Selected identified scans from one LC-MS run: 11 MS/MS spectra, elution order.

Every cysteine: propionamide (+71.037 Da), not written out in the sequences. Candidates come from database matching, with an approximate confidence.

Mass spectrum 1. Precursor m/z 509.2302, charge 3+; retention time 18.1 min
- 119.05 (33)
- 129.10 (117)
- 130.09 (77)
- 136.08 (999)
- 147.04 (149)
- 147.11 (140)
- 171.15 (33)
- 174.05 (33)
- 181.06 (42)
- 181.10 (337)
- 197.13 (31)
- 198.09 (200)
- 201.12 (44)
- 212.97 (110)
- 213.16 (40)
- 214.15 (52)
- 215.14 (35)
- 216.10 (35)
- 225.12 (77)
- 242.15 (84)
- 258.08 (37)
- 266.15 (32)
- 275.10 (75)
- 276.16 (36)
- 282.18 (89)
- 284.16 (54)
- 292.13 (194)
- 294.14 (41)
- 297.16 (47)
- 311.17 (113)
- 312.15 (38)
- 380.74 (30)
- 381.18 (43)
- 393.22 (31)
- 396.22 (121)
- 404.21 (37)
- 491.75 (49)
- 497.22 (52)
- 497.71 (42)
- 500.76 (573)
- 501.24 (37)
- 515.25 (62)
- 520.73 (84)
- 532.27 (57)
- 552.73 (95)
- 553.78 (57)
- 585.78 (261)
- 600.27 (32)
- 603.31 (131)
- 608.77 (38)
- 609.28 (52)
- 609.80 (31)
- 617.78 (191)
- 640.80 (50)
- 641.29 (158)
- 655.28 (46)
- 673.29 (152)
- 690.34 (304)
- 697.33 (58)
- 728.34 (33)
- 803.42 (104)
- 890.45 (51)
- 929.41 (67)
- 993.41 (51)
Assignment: YQLQSNHM[Oxidation]DM[Oxidation]VK
Confidence: 90%
Modifications: oxidation on M8 and oxidation on M10
Chemical formula: C63H100N18O22S2
Theoretical neutral mass: 1524.6701 Da
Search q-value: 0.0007
Order not fixed by the main ion series: Y1-Q2, L3-Q4, S5-H7, M8-D9, M10-V11
Matched peaks:
| m/z | ion |
|---|---|
| 129.10 | y1-H2O |
| 130.09 | y1-NH3 |
| 136.08 | Imm-Y |
| 147.11 | y1 |
| 275.10 | b2-NH3 |
| 292.13 | b2 |
| 393.22 | y3 |
| 497.22 | y8++ |
| 552.73 | y9-NH3++ |
| 585.78 | y10-CH4SO++ |
| 608.77 | y10-H2O++ |
| 609.28 | y10-H2O++ isotope |
| 617.78 | y10++ |
| 655.28 | y5 |
| 673.29 | y11-NH3++ |
| 728.34 | y6-CH4SO |
| 929.41 | y8-CH4SO |
| 993.41 | y8 |

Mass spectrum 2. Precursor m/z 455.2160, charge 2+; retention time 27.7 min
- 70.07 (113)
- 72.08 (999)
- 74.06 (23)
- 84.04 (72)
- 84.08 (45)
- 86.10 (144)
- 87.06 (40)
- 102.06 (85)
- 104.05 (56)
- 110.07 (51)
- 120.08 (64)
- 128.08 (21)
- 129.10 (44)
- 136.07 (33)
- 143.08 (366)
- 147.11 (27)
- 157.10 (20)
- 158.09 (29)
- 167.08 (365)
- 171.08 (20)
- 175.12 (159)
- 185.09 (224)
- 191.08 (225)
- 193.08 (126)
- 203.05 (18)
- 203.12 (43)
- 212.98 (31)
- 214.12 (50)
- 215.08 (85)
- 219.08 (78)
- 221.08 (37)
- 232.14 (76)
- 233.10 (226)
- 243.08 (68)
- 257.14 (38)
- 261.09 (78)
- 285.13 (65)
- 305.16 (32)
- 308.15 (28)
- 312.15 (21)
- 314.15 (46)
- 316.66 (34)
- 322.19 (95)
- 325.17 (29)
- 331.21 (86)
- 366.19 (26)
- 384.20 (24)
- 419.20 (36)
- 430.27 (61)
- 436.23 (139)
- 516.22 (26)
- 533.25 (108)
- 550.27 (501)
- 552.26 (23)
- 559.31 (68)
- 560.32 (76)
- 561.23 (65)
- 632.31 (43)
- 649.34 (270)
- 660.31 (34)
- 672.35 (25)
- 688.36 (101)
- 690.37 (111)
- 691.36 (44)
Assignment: EMVNNFR
Confidence: 99%
Modifications: none
Chemical formula: C38H60N12O12S
Theoretical neutral mass: 908.4174 Da
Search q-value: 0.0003
Order not fixed by the main ion series: E1-M2
Matched peaks:
| m/z | ion |
|---|---|
| 72.08 | Imm-V |
| 84.04 | Imm-E-H2O |
| 87.06 | Imm-N |
| 102.06 | a1 |
| 104.05 | Imm-M |
| 120.08 | Imm-F |
| 158.09 | y1-NH3 |
| 175.12 | y1 |
| 214.12 | internal-VN |
| 233.10 | a2 |
| 243.08 | b2-H2O |
| 261.09 | b2 |
| 305.16 | y2-NH3 |
| 316.66 | y5-NH3++ |
| 322.19 | y2 |
| 325.17 | y5++ |
| 419.20 | y3-NH3 |
| 436.23 | y3 |
| 533.25 | y4-NH3 |
| 550.27 | y4 |
| 632.31 | y5-NH3 |
| 649.34 | y5 |
Probably co-isolated: SMEEVVGR (2+), giving b2 219.08, y2 232.14, y3 331.21, y4 430.27, y5 559.31, y6 688.36

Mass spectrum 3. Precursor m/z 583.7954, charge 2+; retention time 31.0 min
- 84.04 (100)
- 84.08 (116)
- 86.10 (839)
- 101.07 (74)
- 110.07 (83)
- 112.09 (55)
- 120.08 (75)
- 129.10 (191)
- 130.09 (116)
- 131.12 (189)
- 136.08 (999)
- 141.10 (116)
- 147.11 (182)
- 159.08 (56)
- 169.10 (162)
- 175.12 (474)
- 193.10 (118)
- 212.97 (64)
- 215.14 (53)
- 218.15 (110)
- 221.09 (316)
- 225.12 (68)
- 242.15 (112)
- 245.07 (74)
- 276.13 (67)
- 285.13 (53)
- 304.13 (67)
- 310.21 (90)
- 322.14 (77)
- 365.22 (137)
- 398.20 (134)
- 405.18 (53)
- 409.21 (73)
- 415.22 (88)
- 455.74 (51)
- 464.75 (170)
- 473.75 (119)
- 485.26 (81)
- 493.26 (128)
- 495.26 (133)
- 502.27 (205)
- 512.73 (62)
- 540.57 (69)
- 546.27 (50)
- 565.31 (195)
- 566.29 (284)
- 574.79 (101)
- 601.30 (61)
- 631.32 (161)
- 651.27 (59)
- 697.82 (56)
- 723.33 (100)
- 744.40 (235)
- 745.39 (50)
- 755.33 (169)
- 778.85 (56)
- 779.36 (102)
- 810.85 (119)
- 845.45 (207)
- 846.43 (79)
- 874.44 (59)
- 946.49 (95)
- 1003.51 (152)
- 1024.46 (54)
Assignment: YGTTLEHFAK
Confidence: 99%
Modifications: none
Chemical formula: C54H79N13O16
Theoretical neutral mass: 1165.5768 Da
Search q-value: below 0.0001
Order not fixed by the main ion series: none
Matched peaks:
| m/z | ion |
|---|---|
| 84.04 | Imm-E-H2O |
| 84.08 | Imm-K-NH3 |
| 86.10 | Imm-L/I |
| 110.07 | Imm-H |
| 120.08 | Imm-F |
| 129.10 | y1-H2O |
| 130.09 | y1-NH3 |
| 136.08 | Imm-Y |
| 147.11 | y1 |
| 159.08 | internal-GT |
| 193.10 | a2 |
| 215.14 | internal-TL |
| 218.15 | y2 |
| 221.09 | b2 |
| 285.13 | internal-HF |
| 304.13 | b3-H2O |
| 322.14 | b3 |
| 365.22 | y3 |
| 405.18 | b4-H2O |
| 464.75 | y8-H2O++ |
| 473.75 | y8++ |
| 493.26 | y9-H2O++ |
| 502.27 | y4 |
| 574.79 | precursor-H2O++ |
| 631.32 | y5 |
| 744.40 | y6 |
| 845.45 | y7 |
| 946.49 | y8 |
| 1003.51 | y9 |

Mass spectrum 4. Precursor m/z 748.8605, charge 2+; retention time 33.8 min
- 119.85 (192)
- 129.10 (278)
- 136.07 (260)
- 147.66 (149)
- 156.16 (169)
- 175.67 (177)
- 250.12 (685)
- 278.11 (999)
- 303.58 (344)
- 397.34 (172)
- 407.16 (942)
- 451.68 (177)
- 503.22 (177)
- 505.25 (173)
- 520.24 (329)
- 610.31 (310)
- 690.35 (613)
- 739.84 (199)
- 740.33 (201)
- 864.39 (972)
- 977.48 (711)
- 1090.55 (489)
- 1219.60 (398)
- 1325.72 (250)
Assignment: NYELLCGDNTRK
Confidence: 90%
Modifications: only the fixed ones
Chemical formula: C62H101N19O22S
Theoretical neutral mass: 1495.7089 Da
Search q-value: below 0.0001
Order not fixed by the main ion series: N1-Y2, L5-C6, D8-K12
Matched peaks:
| m/z | ion |
|---|---|
| 129.10 | y1-H2O |
| 136.07 | Imm-Y |
| 250.12 | a2 |
| 278.11 | b2 |
| 407.16 | b3 |
| 503.22 | b4-NH3 |
| 520.24 | b4 |
| 610.31 | y10++ |
| 690.35 | y6 |
| 864.39 | b7 |
| 977.48 | y8 |
| 1090.55 | y9 |
| 1219.60 | y10 |

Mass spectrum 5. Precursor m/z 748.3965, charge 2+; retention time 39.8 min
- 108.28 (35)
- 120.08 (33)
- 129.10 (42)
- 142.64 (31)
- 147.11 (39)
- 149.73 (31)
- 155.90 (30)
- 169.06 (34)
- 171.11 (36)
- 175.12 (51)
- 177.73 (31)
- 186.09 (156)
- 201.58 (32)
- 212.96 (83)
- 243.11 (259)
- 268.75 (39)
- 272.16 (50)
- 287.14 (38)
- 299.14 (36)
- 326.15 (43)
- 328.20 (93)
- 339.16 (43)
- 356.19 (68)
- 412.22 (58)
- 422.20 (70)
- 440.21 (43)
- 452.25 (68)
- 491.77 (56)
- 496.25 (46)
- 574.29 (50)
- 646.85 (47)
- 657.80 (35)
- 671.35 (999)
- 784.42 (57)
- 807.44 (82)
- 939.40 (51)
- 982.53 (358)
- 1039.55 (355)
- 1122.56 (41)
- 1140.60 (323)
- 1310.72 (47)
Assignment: GQGLTGPTLPPGSSAR
Confidence: 99%
Modifications: none
Chemical formula: C63H106N20O22
Theoretical neutral mass: 1494.7791 Da
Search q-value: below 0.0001
Order not fixed by the main ion series: G1-Q2, P7-T8, P11-A15
Matched peaks:
| m/z | ion |
|---|---|
| 169.06 | b2-NH3 |
| 171.11 | internal-GL |
| 175.12 | y1 |
| 186.09 | b2 |
| 243.11 | b3 |
| 272.16 | internal-GLT |
| 328.20 | a4 |
| 339.16 | b4-NH3 |
| 356.19 | b4 |
| 440.21 | b5-NH3 |
| 491.77 | y10++ |
| 496.25 | b6-H2O |
| 574.29 | y6 |
| 646.85 | y14-H2O++ |
| 671.35 | y7 |
| 784.42 | y8 |
| 807.44 | b9-H2O |
| 982.53 | y10 |
| 1039.55 | y11 |
| 1140.60 | y12 |

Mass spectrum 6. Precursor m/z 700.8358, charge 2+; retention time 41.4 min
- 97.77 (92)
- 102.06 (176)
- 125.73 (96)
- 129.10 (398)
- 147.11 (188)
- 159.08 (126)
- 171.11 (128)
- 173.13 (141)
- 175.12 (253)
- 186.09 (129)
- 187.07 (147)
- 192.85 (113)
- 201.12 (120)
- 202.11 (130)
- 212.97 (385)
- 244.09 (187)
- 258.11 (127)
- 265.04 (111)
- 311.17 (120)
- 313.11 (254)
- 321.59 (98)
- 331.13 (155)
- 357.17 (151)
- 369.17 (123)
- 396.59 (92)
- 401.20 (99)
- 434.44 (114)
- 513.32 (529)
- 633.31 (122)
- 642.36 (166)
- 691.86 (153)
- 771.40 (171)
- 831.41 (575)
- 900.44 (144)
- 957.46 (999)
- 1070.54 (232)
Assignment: DAGSLGEEEPQLR
Confidence: 99%
Modifications: none
Chemical formula: C57H93N17O24
Theoretical neutral mass: 1399.6579 Da
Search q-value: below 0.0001
Order not fixed by the main ion series: D1-A2, P10-L12
Matched peaks:
| m/z | ion |
|---|---|
| 102.06 | Imm-E |
| 159.08 | a2 |
| 171.11 | internal-LG |
| 173.13 | internal-SL-CO |
| 175.12 | y1 |
| 187.07 | b2 |
| 201.12 | internal-SL |
| 244.09 | b3 |
| 313.11 | b4-H2O |
| 331.13 | b4 |
| 513.32 | y4 |
| 642.36 | y5 |
| 771.40 | y6 |
| 900.44 | y7 |
| 957.46 | y8 |
| 1070.54 | y9 |

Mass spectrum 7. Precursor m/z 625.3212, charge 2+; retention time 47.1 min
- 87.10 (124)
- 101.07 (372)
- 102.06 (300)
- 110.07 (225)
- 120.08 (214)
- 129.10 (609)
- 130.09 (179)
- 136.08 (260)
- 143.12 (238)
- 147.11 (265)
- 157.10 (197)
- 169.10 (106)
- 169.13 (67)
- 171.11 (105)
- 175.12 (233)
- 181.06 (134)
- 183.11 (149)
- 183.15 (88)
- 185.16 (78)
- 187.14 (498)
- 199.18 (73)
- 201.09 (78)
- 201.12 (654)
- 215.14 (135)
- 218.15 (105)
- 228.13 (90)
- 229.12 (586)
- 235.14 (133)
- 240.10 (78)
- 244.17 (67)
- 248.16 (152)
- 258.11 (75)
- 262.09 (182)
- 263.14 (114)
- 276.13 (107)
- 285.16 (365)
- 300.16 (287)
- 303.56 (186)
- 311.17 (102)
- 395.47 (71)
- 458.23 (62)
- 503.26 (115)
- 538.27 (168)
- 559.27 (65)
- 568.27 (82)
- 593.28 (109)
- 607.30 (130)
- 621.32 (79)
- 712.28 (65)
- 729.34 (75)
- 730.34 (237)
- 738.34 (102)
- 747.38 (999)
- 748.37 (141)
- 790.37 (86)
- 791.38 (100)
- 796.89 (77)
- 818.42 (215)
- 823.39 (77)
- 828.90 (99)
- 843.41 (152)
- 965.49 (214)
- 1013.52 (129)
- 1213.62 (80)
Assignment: GVQFAPLSTCR
Confidence: 99%
Modifications: only the fixed ones
Chemical formula: C54H88N16O16S
Theoretical neutral mass: 1248.6285 Da
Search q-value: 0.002
Order not fixed by the main ion series: G1-V2, P6-C10
Matched peaks:
| m/z | ion |
|---|---|
| 101.07 | Imm-Q |
| 120.08 | Imm-F |
| 129.10 | a2 |
| 157.10 | b2 |
| 175.12 | y1 |
| 285.16 | b3 |
| 503.26 | b5 |
| 538.27 | y9-H2O++ |
| 747.38 | y6 |
| 818.42 | y7 |
| 965.49 | y8 |
Probably co-isolated: VEAVNM[Oxidation]AEGIIHDTETK (3+), giving y1 147.11, b2 229.12, y2 248.16, b3 300.16, y5 593.28, y6 730.34, y9 1013.52

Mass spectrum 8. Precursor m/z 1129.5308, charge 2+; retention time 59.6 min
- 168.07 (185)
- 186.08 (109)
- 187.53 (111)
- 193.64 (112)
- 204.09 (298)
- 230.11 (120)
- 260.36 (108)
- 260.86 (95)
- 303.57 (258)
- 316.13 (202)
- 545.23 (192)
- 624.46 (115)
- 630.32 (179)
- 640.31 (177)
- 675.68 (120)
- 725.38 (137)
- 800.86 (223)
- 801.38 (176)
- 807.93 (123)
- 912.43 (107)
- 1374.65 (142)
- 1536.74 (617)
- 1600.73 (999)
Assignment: WETQLPECGGM[Oxidation]LTGTYGSIK
Confidence: 90%
Modifications: oxidation on M11
Chemical formula: C98H152N24O33S2
Theoretical neutral mass: 2257.0395 Da
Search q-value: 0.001
Order not fixed by the main ion series: W1-E2, T3-Q4, P6-E7, C8-T13, G14-K20
Matched peaks:
| m/z | ion |
|---|---|
| 230.11 | internal-TQ |
| 316.13 | b2 |
| 545.23 | b4 |
| 640.31 | b5-H2O |
| 725.38 | y7 |
| 800.86 | y15++ |
| 912.43 | y17-H2O++ |
| 1374.65 | y13 |
| 1536.74 | y15-CH4SO |
| 1600.73 | y15 |

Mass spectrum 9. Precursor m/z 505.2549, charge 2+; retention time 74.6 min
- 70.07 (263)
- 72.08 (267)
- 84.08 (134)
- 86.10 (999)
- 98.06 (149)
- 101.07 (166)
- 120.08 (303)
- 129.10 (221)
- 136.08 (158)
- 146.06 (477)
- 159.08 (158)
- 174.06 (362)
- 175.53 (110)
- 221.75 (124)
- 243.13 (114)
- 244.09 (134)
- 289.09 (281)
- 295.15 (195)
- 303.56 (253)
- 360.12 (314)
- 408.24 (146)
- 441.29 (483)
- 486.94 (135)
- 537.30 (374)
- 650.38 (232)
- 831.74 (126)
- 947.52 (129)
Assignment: [Acetyl]-MDAILNYK
Confidence: 98%
Modifications: acetylation on the N-terminus
Chemical formula: C45H72N10O14S
Theoretical neutral mass: 1008.4950 Da
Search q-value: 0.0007
Order not fixed by the main ion series: L5-K8
Matched peaks:
| m/z | ion |
|---|---|
| 84.08 | Imm-K-NH3 |
| 86.10 | Imm-L/I |
| 129.10 | y1-H2O |
| 136.08 | Imm-Y |
| 146.06 | a1 |
| 174.06 | b1 |
| 289.09 | b2 |
| 360.12 | b3 |
| 537.30 | y4 |
| 650.38 | y5 |

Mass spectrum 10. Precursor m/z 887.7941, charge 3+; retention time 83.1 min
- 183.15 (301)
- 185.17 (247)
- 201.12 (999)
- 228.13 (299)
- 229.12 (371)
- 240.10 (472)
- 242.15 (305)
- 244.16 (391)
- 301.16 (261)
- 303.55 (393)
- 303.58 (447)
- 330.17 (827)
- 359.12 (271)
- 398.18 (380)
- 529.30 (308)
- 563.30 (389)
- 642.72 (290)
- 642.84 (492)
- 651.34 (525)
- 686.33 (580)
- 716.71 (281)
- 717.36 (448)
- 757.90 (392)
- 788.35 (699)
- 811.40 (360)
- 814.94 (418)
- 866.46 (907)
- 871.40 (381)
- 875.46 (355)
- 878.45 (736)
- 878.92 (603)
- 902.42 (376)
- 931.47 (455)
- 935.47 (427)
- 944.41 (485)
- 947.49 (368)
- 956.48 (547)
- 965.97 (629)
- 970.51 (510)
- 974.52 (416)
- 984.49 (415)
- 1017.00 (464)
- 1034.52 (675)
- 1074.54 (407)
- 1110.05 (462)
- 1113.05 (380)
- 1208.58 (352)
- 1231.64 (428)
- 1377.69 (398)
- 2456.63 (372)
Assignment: TVELAHVQLAWEHIQEM[Oxidation]AATVLR
Confidence: 90%
Modifications: oxidation on M17
Chemical formula: C118H189N33O35S
Theoretical neutral mass: 2660.3745 Da
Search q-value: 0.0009
Order not fixed by the main ion series: T1-V2, Q8-E12, E16-R23
Matched peaks:
| m/z | ion |
|---|---|
| 201.12 | b2 |
| 330.17 | b3 |
| 642.84 | y11++ |
| 651.34 | b6 |
| 757.90 | b13++ |
| 866.46 | precursor-CH4SO+++ |
| 878.45 | b15++ |
| 947.49 | y16-H2O++ |
| 956.48 | y16++ |
| 974.52 | b9-NH3 |
| 1034.52 | y9 |
| 1074.54 | y18++ |
| 1110.05 | y19++ |
| 1231.64 | b11-NH3 |
| 1377.69 | b12 |

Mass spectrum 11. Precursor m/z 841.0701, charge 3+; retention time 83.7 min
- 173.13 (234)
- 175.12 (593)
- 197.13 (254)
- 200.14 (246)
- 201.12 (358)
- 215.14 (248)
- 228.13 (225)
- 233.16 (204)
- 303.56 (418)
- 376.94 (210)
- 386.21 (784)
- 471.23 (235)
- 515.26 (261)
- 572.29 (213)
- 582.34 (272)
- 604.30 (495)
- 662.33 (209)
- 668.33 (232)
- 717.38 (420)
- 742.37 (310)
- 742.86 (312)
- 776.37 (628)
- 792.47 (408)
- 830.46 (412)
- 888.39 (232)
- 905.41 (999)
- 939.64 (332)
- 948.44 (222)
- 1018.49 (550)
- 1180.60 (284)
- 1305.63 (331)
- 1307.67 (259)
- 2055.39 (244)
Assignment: ISPATM[Oxidation]LEDEITWLENFEPNR
Confidence: 90%
Modifications: oxidation on M6
Chemical formula: C111H169N27O38S
Theoretical neutral mass: 2520.1843 Da
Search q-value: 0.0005
Order not fixed by the main ion series: I1-S2, P3-I11, T12-W13, P19-N20
Matched peaks:
| m/z | ion |
|---|---|
| 173.13 | a2 |
| 175.12 | y1 |
| 197.13 | internal-IT-H2O |
| 201.12 | b2 |
| 215.14 | internal-IT |
| 386.21 | y3 |
| 515.26 | y4 |
| 662.33 | y5 |
| 776.37 | y6 |
| 888.39 | y7-NH3 |
| 905.41 | y7 |
| 1018.49 | y8 |
| 1305.63 | y10 |

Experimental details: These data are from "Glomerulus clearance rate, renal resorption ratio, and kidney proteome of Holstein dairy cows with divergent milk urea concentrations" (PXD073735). The sample was sourced from Bos taurus. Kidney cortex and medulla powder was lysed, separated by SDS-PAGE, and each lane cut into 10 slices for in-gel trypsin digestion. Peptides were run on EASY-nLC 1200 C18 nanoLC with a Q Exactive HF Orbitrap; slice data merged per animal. The sample: strain: German Holstein; material: kidney cortex and medulla; medium: total mixed ration, 15% crude protein. The enzyme used for digestion was trypsin. Note that the instrument was Q Exactive HF.